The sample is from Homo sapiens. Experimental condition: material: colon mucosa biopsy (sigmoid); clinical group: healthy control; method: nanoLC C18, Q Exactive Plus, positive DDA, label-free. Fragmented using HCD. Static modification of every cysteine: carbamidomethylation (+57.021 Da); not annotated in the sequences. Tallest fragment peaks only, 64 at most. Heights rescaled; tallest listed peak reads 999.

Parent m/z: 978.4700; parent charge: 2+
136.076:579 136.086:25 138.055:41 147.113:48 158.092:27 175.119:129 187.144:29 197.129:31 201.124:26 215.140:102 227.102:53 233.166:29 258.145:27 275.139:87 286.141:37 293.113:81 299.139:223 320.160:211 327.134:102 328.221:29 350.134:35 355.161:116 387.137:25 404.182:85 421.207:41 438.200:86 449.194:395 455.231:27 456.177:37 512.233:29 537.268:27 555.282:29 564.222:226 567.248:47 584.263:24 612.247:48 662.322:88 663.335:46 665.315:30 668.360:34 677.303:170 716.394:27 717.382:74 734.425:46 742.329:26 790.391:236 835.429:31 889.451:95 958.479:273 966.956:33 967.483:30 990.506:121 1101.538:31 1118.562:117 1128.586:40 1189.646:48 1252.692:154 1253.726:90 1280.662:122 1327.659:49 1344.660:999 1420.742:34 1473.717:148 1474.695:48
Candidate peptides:
1) GVYYEPEQTVLIDNCR (highly likely, 90%)
Mods: only the fixed ones | Formula: C85H130N22O29S | Calculated mass: 1954.9095 Da | Precursor error: +8.2 ppm | Source protein: IgGFc-binding protein (FCGBP, Q9Y6R7) | Stretches of unproven order: G1-Y3, P6-E7, N14-C15
Interpreted peaks:
136.076 579 imm Y
136.086 25 none
138.055 41 none
147.113 48 none
158.092 27 y1-NH3
175.119 129 y1
187.144 29 none
197.129 31 none
201.124 26 int. TV
215.140 102 none
227.102 53 int. EP
233.166 29 none
258.145 27 none
275.139 87 none
286.141 37 none
293.113 81 int. YE
299.139 223 int. YY-CO
320.160 211 b3
327.134 102 int. YY
328.221 29 none
350.134 35 none
355.161 116 int. PEQ
387.137 25 none
404.182 85 none
421.207 41 none
438.200 86 none
449.194 395 y3
455.231 27 none
456.177 37 int. YYE
512.233 29 none
537.268 27 none
555.282 29 int. PEQTV
564.222 226 y4
567.248 47 none
584.263 24 none
612.247 48 none
662.322 88 none
663.335 46 none
665.315 30 none
668.360 34 int. PEQTVL
677.303 170 y5
716.394 27 none
717.382 74 none
734.425 46 none
742.329 26 none
790.391 236 y6
835.429 31 none
889.451 95 y7
958.479 273 none
966.956 33 none
967.483 30 none
990.506 121 y8
1101.538 31 y9-NH3
1118.562 117 y9
1128.586 40 none
1189.646 48 none
1252.692 154 none
1253.726 90 none
1280.662 122 none
1327.659 49 none
1344.660 999 y11
1420.742 34 none
1473.717 148 y12
1474.695 48 none